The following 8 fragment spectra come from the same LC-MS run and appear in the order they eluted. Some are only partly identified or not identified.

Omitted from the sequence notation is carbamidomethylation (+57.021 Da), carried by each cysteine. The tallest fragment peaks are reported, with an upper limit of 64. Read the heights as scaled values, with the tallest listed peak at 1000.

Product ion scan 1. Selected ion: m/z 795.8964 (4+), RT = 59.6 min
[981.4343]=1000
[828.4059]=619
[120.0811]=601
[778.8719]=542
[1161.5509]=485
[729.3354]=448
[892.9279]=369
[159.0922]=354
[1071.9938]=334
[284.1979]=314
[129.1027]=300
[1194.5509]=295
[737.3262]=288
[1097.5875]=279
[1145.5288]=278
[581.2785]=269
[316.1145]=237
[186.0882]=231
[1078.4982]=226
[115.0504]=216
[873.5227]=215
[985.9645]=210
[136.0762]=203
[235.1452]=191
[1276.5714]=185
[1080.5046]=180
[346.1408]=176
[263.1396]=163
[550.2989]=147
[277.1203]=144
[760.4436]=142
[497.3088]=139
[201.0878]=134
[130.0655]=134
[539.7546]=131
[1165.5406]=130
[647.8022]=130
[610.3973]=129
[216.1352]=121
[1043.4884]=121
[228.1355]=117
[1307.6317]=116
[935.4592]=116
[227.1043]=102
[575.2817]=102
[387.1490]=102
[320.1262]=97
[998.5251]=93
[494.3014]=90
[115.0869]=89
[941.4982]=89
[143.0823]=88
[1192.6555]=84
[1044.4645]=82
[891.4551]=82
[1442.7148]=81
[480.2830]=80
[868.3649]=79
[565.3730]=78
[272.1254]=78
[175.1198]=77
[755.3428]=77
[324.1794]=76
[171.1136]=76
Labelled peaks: 175.1198 [y1+ +R], 647.8022 [y12++], 729.3354 [y13++ +Y], 778.8719 [y14++ +V], 828.4059 [y15++ +V], 892.9279 [y16++ +E], 985.9645 [y17++ +W], 1043.4884 [y18++ +D], 1071.9938 [y19++ +G], 1145.5288 [y20++ +F], 227.1043 [b2+ +EP], 891.4551 [b23+++], 550.2989 [b5-H2O+], 324.1794 [b6-H2O++], 760.4436 [b7-H2O+], 873.5227 [b8-H2O+], 115.0504 [internal GG], 235.1452 [internal VY-CO], 263.1396 [internal VY], 320.1262 [internal FGD], 120.0811 [Imm-F], 136.0762 [Imm-Y], 159.0922 [Imm-W]
Rank 1: EPVKNPLIFGDWEVVYCSRPTSPGGGYR - 90%
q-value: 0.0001
Observed mass: 3179.556 Da
Residues the ladder does not order: E1-P2, V3-I8, C17-P23, G24-Y27

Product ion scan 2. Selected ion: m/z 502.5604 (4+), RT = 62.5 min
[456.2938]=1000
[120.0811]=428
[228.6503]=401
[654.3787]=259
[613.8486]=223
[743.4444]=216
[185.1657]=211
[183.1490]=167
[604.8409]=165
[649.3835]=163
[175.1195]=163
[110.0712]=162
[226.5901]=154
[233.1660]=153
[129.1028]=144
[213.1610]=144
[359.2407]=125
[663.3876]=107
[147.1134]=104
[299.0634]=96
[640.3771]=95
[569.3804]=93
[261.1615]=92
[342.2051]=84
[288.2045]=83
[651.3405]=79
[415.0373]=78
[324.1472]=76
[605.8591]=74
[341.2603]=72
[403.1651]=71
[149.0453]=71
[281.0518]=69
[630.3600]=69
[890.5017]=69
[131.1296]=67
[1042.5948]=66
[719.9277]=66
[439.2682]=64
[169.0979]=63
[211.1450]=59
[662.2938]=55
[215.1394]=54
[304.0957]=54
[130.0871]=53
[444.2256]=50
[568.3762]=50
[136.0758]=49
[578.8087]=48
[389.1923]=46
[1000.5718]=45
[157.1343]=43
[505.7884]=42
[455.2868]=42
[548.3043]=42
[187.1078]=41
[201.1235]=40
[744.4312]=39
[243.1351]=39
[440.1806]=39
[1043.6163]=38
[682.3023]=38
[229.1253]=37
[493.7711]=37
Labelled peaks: 175.1195 [y1+ +R], 288.2045 [y2+ +L], 359.2407 [y3+ +A], 456.2938 [y4+ +P], 228.6503 [y4++], 569.3804 [y5+ +I], 213.1610 [b2+ +LV], 342.2051 [b3+ +E], 455.2868 [b4+ +L], 568.3762 [b5+ +L], 1042.5948 [b9+], 613.8486 [b11++ +PS], 663.3876 [b12++ +V], 719.9277 [b13++ +L], 439.2682 [y4-NH3+], 604.8409 [b11-H2O++], 654.3787 [b12-H2O++], 185.1657 [a2+], 169.0979 [internal PA], 183.1490 [internal IP-CO], 187.1078 [internal SV], 211.1450 [internal IP], 215.1394 [internal EL-CO], 243.1351 [internal EL], 110.0712 [Imm-H]
Rank 1: LVELLLHHSPSVLIPALR - 99%
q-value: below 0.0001
Species: Arabidopsis thaliana
Observed mass: 2006.212 Da
Residues the ladder does not order: L1-V2, L6-S9, P10-S11

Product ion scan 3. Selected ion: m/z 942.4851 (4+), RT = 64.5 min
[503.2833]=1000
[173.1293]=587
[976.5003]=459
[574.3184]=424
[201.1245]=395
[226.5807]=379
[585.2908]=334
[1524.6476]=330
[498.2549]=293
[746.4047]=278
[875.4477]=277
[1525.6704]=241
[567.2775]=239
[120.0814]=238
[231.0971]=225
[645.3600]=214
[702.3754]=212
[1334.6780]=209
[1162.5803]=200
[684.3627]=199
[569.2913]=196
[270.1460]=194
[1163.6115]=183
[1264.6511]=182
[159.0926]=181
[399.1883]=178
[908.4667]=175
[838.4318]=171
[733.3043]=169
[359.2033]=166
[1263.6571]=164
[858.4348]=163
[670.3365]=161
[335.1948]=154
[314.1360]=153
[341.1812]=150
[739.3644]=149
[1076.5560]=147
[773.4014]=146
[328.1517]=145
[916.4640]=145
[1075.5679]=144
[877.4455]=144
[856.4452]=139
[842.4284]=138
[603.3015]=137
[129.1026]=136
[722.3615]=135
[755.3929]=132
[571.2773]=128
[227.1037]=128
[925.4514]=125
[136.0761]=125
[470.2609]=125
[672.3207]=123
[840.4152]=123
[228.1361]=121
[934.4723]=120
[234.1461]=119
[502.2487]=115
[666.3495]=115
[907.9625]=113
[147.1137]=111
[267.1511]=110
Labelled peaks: 147.1137 [y1+ +K], 234.1461 [y2+ +S], 335.1948 [y3+ +T], 503.2833 [y5+ +PA], 574.3184 [y6+ +A], 645.3600 [y7+ +A], 746.4047 [y8+ +T], 875.4477 [y9+ +E], 976.5003 [y10+ +T], 1075.5679 [y11+ +V], 1162.5803 [y12+ +S], 1263.6571 [y13+ +T], 1334.6780 [y14+ +A], 916.4640 [y19++], 201.1245 [b2+ +TV], 603.3015 [b6+], 702.3754 [b7+ +V], 773.4014 [b8+ +A], 129.1026 [y1-H2O+], 159.0926 [y3-H2O++], 858.4348 [y9-NH3+], 907.9625 [y19-NH3++], 585.2908 [b6-H2O+], 684.3627 [b7-H2O+], 755.3929 [b8-H2O+], 856.4452 [b9-H2O+], 173.1293 [a2+], 227.1037 [internal PE], 231.0971 [internal TE], 270.1460 [internal PAT], 328.1517 [internal PET], 341.1812 [internal TAAP], 399.1883 [internal PETA], 498.2549 [internal PETAV], 569.2913 [internal PETAVA], 908.4667 [y19-NH3++ M+1], 1264.6511 [y13+ M+1]
Rank 1: TVTETAVATSVTETSVATSVPETAVATSVTETAAPATSK - 90%
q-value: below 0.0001
Observed mass: 3765.911 Da
Residues the ladder does not order: T1-V2, T3-A6, T9-V20, P21-V25, P35-A36

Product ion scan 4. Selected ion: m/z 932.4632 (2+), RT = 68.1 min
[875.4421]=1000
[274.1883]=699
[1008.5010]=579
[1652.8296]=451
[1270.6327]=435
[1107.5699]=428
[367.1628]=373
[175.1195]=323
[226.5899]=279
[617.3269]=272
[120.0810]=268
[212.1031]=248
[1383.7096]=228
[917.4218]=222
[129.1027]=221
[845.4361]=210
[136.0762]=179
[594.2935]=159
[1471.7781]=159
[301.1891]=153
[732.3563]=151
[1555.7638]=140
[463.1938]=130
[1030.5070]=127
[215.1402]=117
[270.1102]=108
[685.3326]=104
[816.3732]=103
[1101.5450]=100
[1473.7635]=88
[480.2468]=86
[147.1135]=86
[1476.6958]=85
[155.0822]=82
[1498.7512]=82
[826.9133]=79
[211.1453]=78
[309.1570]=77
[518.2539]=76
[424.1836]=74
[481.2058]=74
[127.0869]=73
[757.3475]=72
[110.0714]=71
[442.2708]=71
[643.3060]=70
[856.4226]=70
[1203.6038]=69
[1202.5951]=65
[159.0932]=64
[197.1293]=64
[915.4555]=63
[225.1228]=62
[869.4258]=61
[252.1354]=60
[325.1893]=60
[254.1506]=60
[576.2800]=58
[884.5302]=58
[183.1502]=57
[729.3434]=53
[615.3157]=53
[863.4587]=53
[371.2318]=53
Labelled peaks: 175.1195 [y1+ +R], 274.1883 [y2+ +V], 518.2539 [y4+ +ED], 617.3269 [y5+ +V], 732.3563 [y6+ +D], 845.4361 [y7+ +L], 1008.5010 [y8+ +Y], 1107.5699 [y9+ +V], 1270.6327 [y10+ +Y], 1383.7096 [y11+ +L], 1498.7512 [y12+ +D], 1555.7638 [y13+ +G], 1652.8296 [y14+ +P], 826.9133 [y14++], 875.4421 [y15++ +P], 212.1031 [b3+ +GGP], 309.1570 [b4+ +P], 481.2058 [b6+ +GD], 594.2935 [b7+ +L], 757.3475 [b8+ +Y], 856.4226 [b9+ +V], 463.1938 [b6-H2O+], 576.2800 [b7-H2O+], 127.0869 [internal GP-CO], 155.0822 [internal GP], 252.1354 [internal GPP], 270.1102 [internal PGD], 367.1628 [internal PPGD], 480.2468 [internal PPGDL], 643.3060 [internal PPGDLY], 136.0762 [Imm-Y]
Rank 1: GGPPGDLYVYLDVEDVR - 99%
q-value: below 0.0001
Observed mass: 1862.912 Da
Residues the ladder does not order: E14-D15

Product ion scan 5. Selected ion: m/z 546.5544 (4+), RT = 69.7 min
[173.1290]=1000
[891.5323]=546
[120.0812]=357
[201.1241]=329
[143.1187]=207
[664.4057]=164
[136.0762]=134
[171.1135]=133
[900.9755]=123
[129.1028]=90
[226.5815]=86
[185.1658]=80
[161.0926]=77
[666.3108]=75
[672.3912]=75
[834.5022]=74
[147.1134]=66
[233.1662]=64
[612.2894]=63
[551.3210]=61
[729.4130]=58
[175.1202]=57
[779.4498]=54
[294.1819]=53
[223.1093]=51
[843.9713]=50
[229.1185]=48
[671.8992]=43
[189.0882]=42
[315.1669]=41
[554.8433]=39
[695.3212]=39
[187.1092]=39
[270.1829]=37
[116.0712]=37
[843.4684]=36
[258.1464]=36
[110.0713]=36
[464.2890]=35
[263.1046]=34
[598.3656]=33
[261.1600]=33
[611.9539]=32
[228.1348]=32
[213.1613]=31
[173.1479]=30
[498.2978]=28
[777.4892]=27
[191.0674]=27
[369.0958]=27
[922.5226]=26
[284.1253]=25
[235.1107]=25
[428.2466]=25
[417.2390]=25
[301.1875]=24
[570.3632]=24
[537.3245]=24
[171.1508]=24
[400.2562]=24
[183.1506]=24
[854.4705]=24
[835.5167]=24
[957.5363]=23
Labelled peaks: 175.1202 [y1+ +R], 554.8433 [y9++], 671.8992 [y11++ +SF], 729.4130 [y12++ +D], 843.4684 [y14++ +EV], 900.9755 [y15++ +D], 957.5363 [y16++ +I], 171.1135 [b2+ +AV], 270.1829 [b3+ +V], 498.2978 [b5+ +ID], 143.1187 [a2+], 110.0713 [Imm-H], 120.0812 [Imm-F], 843.9713 [y14++ M+1]
Rank 1: AVVIDEVDSFLFRPHLGLR - 90%
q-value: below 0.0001
Observed mass: 2182.188 Da
Residues the ladder does not order: A1-V2, E6-V7, S9-F10, L11-L18

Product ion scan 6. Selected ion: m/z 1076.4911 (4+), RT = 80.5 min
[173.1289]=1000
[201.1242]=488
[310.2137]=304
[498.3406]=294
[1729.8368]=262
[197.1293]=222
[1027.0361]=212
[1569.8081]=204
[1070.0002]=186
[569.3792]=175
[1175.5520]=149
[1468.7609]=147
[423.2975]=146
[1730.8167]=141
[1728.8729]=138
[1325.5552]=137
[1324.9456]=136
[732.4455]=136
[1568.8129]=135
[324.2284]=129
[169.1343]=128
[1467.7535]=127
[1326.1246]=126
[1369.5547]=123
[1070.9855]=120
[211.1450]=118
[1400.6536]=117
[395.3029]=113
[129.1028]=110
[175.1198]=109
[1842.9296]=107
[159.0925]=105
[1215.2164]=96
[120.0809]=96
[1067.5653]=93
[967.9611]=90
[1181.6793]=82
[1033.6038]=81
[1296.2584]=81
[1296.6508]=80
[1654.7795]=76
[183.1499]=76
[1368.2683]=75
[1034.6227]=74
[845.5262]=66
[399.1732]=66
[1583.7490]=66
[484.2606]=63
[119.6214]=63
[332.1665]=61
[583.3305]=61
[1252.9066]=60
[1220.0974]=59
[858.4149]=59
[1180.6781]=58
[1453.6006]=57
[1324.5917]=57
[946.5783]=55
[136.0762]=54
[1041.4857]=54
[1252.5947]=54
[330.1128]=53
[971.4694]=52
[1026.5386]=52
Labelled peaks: 858.4149 [y7+], 1175.5520 [y10+ +PGY], 1400.6536 [y12+ +PQ], 1730.8167 [y15+ +SDK], 967.9611 [y17++ +GF], 1041.4857 [y18++ +F], 1070.0002 [y19++ +G], 1252.5947 [y33+++], 1324.5917 [y35+++ +SE], 1368.2683 [y36+++ +M], 201.1242 [b2+ +TV], 332.1665 [b3+ +M], 129.1028 [y1-H2O+], 173.1289 [a2+], 120.0809 [Imm-F], 136.0762 [Imm-Y], 159.0925 [Imm-W]
Rank 1: TVMSELSDAGFHCFAPDWIGFGFSDKPQPGYGFNYTEK - 60%
Observed mass: 4301.935 Da

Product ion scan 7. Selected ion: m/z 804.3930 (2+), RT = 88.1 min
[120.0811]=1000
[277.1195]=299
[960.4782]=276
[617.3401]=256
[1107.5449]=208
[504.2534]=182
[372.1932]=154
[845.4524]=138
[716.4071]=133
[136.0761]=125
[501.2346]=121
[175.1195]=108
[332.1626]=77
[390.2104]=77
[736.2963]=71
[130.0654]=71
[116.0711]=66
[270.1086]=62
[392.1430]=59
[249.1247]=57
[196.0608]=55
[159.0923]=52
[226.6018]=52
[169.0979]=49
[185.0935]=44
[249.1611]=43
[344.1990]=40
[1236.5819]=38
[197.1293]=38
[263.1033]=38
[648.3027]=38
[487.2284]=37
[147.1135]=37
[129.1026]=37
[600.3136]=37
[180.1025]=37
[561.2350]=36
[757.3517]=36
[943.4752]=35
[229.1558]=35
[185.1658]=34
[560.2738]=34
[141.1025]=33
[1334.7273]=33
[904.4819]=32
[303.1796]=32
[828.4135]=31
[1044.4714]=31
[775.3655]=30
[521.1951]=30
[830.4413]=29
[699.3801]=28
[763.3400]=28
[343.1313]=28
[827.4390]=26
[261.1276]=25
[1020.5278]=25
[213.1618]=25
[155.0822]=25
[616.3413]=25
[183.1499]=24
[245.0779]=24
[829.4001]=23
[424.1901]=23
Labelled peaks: 175.1195 [y1+ +R], 303.1796 [y2+ +Q], 390.2104 [y3+ +S], 504.2534 [y4+ +N], 617.3401 [y5+ +L], 716.4071 [y6+ +V], 845.4524 [y7+ +E], 960.4782 [y8+ +D], 1107.5449 [y9+ +F], 1236.5819 [y10+ +E], 372.1932 [b3+ +(pyro)-QLF], 501.2346 [b4+ +E], 648.3027 [b5+ +F], 763.3400 [b6+ +D], 487.2284 [y4-NH3+], 600.3136 [y5-NH3+], 699.3801 [y6-NH3+], 827.4390 [y7-H2O+], 828.4135 [y7-NH3+], 197.1293 [a2+], 344.1990 [a3+], 185.1658 [internal VL-CO], 213.1618 [internal VL], 245.0779 [internal DE], 249.1247 [internal FE-CO], 263.1033 [internal FD], 277.1195 [internal FE], 424.1901 [internal FEF], 120.0811 [Imm-F]
Rank 1: (pyro)-QLFEFDEVLNSQR - 99%
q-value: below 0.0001
Observed mass: 1606.771 Da
Residues the ladder does not order: Q1-F3

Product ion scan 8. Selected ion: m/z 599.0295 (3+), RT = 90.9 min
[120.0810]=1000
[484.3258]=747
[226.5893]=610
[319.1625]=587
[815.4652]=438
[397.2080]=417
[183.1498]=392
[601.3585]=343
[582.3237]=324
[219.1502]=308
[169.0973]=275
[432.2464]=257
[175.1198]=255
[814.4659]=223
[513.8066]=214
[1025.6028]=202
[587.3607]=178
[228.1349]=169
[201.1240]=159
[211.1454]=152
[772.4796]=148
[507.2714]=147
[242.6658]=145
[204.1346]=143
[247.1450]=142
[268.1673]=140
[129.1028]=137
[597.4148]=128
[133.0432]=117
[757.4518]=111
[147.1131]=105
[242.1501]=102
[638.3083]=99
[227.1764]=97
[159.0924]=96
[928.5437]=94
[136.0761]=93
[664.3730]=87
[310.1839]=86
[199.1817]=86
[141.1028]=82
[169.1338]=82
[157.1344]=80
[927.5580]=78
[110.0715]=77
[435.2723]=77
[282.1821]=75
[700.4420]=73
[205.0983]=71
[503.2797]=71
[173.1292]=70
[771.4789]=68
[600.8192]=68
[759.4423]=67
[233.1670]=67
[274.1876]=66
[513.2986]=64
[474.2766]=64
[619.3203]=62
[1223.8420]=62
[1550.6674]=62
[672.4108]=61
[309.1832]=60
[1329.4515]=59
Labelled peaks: 175.1198 [y1+ +R], 274.1876 [y2+ +V], 484.3258 [y4+ +PI], 242.6658 [y4++], 597.4148 [y5+ +L], 757.4518 [y6+ +C], 814.4659 [y7+ +G], 927.5580 [y8+ +L], 247.1450 [b2+ +FV], 474.2766 [b4+ +VQ], 587.3607 [b5+ +L], 700.4420 [b6+ +L], 771.4789 [b7+ +A], 219.1502 [a2+], 268.1673 [internal PLG], 282.1821 [internal LAP], 120.0810 [Imm-F], 133.0432 [Imm-C(cam)]
Rank 1: FVVQLLAPLGCLPIVR - 99%
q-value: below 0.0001
Observed mass: 1794.067 Da
Residues the ladder does not order: F1-V2, V3-Q4, P13-I14

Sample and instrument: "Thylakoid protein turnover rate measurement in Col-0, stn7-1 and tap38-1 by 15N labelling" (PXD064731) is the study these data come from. The sample analysed here came from Arabidopsis thaliana. Sample details: strain: Col-0; genotype: wild type; treatment: 15N metabolic labelling. Proteins were subjected to digestion with trypsin. MS instrument: Orbitrap Exploris 240 | fragmentation: HCD.